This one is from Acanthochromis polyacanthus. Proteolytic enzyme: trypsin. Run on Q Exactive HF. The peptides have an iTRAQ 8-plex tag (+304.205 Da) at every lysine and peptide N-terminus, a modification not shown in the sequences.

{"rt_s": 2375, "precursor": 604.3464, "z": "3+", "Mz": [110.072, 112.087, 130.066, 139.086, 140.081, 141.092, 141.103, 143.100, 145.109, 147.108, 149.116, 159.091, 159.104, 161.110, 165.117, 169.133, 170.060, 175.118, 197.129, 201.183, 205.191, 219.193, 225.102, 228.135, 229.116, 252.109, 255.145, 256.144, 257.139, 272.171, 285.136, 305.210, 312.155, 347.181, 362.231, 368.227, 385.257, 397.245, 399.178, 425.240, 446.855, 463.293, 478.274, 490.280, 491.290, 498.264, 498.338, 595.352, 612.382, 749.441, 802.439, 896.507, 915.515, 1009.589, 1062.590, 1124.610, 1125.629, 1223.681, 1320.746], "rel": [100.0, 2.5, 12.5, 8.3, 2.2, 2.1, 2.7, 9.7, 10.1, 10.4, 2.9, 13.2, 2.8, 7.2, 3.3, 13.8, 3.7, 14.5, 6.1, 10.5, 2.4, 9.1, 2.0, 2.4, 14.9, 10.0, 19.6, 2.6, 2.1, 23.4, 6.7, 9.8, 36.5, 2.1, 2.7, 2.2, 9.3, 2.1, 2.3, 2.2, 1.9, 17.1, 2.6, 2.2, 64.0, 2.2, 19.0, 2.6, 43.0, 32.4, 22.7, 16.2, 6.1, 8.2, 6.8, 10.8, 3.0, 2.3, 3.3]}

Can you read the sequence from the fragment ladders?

The precursor, m/z 604.3464 with charge state 3+, has neutral mass 1810.017 Da.

y ladder as read from the C-terminus, with water plus a proton (19.018) as the base:
y1 175.118: +156.100 = R
y2 272.171: +97.053 = P
y3 385.257: +113.086 = L/I
y4 498.338: +113.081 = L/I
y5 612.382: +114.044 = N
y6 749.441: +137.059 = H
y7 896.507: +147.066 = F
y8 1009.589: +113.082 = L/I
y9 1124.610: +115.021 = D
y10 1223.681: +99.071 = V
y11 1320.746: +97.065 = P
MH+ minus the last y ion: 490.28 = W with the terminal +304.21

b series, N-terminal end first, starting from the mass of a proton (1.007):
b1 491.290: +490.283 = W with the terminal +304.21
b 802.439: +311.149 = a gap that this step does not resolve
b 915.515: +113.076 = L/I
b 1062.590: +147.075 = F

This spectrum was matched to WPVDLFHNLLPR, which has a computed mass of 1810.020 Da. These steps cannot tell L from I.

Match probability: 0.99
Peak assignments: 110.072 [immonium H]; 112.087 [immonium R-NH3]; 159.091 [immonium W]; 169.133 [int(PV-CO)]; 175.118 [y1]; 197.129 [int(PV)]; 228.135 [int(NL)]; 229.116 [int(DL)]; 252.109 [int(HN)]; 255.145 [y2-NH3]; 257.139 [int(FH-CO)]; 272.171 [y2]; 285.136 [int(FH)]; 305.210 [cleaved tag]; 312.155 [int(PVD)]; 368.227 [y3-NH3]; 385.257 [y3]; 399.178 [int(FHN)]; 425.240 [int(PVDL)]; 463.293 [a1]; 478.274 [int(HNLL)]; 491.290 [b1]; 498.338 [y4]; 595.352 [y5-NH3]; 612.382 [y5]; 749.441 [y6]; 802.439 [b4]; 896.507 [y7]; 915.515 [b5]; 1009.589 [y8]; 1062.590 [b6]; 1124.610 [y9]; 1223.681 [y10]; 1320.746 [y11]